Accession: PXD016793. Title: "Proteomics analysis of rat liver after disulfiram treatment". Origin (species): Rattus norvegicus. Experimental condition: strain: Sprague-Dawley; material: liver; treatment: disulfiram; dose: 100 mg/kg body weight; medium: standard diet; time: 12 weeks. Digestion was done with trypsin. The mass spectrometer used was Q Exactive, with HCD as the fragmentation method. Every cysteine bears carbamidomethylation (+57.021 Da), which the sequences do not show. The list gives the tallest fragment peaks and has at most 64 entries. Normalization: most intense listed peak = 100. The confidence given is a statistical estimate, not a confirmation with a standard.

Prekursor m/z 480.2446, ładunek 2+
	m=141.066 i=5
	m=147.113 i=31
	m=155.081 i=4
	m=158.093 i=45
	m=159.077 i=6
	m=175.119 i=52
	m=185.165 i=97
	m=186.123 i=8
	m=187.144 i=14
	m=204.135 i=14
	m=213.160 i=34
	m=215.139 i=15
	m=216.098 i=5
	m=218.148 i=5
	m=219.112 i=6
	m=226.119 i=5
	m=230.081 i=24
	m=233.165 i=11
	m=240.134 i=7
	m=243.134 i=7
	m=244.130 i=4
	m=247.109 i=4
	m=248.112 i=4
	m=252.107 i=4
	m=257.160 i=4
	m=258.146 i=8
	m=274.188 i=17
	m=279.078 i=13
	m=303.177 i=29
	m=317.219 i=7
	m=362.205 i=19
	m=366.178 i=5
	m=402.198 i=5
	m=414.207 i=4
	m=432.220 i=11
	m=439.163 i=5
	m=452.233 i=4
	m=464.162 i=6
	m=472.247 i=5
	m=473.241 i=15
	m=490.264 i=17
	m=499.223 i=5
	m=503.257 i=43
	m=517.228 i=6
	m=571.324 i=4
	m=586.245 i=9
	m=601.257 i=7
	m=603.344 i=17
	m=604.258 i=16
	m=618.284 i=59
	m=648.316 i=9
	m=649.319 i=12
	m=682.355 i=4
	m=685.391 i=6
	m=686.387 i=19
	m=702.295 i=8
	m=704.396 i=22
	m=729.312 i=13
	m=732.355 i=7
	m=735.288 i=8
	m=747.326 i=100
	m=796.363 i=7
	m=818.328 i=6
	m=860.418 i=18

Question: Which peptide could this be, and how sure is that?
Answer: VLEDAEQR [99%]

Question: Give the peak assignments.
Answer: y1-17 158.09, y1 175.12, a2 185.17, b2 213.16, int LE-28 215.14, int LE 243.13, y2 303.18, y3-18 414.21, y3 432.22, y4 503.26, y5-17 601.26, y5 618.28, y6-18 729.31, y6 747.33, y7 860.42